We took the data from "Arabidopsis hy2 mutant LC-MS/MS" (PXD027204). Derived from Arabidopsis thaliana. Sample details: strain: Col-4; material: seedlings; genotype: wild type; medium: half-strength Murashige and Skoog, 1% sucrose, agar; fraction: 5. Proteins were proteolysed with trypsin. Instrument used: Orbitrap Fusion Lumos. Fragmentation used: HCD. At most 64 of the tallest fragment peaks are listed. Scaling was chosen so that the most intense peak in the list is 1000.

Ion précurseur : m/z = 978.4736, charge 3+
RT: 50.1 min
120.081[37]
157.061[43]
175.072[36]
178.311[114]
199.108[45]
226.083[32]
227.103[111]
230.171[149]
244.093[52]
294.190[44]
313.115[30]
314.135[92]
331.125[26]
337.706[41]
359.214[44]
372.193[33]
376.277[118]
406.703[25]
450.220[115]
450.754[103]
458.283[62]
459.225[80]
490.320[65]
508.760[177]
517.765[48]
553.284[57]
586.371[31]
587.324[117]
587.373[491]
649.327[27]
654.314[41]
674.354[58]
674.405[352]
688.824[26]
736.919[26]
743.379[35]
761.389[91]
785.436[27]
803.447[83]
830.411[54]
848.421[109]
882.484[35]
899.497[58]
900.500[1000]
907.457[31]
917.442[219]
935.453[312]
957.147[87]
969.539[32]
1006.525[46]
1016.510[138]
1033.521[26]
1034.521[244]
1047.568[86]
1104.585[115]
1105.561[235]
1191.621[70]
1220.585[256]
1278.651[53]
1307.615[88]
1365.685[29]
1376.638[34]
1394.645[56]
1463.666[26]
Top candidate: (tmt)-EVESSSSVADSSSSSSSGFPESPNK(tmt)
Conf.: very high
PTMs: a TMT 6/10/11-plex tag on the N-terminus and a TMT 6/10/11-plex tag on K25
Error: +5.5 ppm
Intensity explained: 83%
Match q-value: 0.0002
Protein match: Thioredoxin-like protein HCF164, chloroplastic (HCF164, O23166)
Protein's organism: Arabidopsis thaliana
Precursor neutral mass: 2932.399 Da
Stretches of unproven order: none
Matched peaks:
120.081[37] imm(F)
157.061[43] internal SS-H2O
175.072[36] internal SS
178.311[114] ?
199.108[45] internal PE-CO
226.083[32] ?
227.103[111] internal PE
230.171[149] cleaved tag
244.093[52] ?
294.190[44] y3^2
313.115[30] ?
314.135[92] internal PES
331.125[26] ?
337.706[41] y4^2
359.214[44] b1
372.193[33] ?
376.277[118] y1
406.703[25] ?
450.220[115] ?
450.754[103] y6^2
458.283[62] b2
459.225[80] ?
490.320[65] y2
508.760[177] ?
517.765[48] ?
553.284[57] ?
586.371[31] ?
587.324[117] b3
587.373[491] y3
649.327[27] ?
654.314[41] ?
674.354[58] b4
674.405[352] y4
688.824[26] ?
736.919[26] ?
743.379[35] b5-H2O
761.389[91] b5
785.436[27] y5-H2O
803.447[83] y5
830.411[54] b6-H2O
848.421[109] b6
882.484[35] y6-H2O
899.497[58] ?
900.500[1000] y6
907.457[31] a7
917.442[219] b7-H2O
935.453[312] b7
957.147[87] ?
969.539[32] ?
1006.525[46] a8
1016.510[138] b8-H2O
1033.521[26] ?
1034.521[244] b8
1047.568[86] y7
1104.585[115] y8
1105.561[235] b9
1191.621[70] y9
1220.585[256] b10
1278.651[53] y10
1307.615[88] b11
1365.685[29] y11
1376.638[34] b12-H2O
1394.645[56] b12
1463.666[26] b13-H2O